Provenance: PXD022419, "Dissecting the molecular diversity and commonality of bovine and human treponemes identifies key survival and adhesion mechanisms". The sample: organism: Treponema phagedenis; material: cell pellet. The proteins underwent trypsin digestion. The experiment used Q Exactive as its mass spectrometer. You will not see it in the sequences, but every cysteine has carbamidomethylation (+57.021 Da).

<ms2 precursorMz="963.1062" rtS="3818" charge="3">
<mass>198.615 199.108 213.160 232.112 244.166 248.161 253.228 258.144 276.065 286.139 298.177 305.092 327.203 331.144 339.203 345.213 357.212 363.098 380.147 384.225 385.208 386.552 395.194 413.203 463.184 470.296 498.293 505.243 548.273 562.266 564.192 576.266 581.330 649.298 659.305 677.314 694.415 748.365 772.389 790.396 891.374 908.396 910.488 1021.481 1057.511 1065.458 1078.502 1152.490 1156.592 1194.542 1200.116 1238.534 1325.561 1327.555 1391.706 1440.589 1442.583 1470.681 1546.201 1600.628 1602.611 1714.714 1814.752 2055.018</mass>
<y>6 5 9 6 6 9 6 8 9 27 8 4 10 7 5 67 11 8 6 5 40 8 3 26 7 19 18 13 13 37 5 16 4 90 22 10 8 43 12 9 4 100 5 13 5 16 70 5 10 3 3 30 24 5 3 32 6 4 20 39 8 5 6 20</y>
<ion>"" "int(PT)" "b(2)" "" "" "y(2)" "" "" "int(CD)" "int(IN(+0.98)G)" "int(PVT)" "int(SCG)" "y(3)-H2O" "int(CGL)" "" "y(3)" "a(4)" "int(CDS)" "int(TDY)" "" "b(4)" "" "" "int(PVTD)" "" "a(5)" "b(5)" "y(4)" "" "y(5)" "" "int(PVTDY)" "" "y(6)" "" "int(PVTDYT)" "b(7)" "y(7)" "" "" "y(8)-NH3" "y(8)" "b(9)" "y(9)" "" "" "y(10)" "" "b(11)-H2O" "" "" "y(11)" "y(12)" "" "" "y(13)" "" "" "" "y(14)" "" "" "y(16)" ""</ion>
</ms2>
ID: VIN(+0.98)GIPVTDYTLCDSCGLCVSGCPTK
Posterior probability: 95%
Share of listed intensity explained: 78%; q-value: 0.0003; Protein: Ion-translocating oxidoreductase complex subunit B (rnfB, A0AAE6IX08); Residues: 234-259; Observed mass: 2886.297 Da; Residues whose order the peaks leave open: V1-I2, N3-G4, P6-V7, T8-D9, T11-L12, T25-K26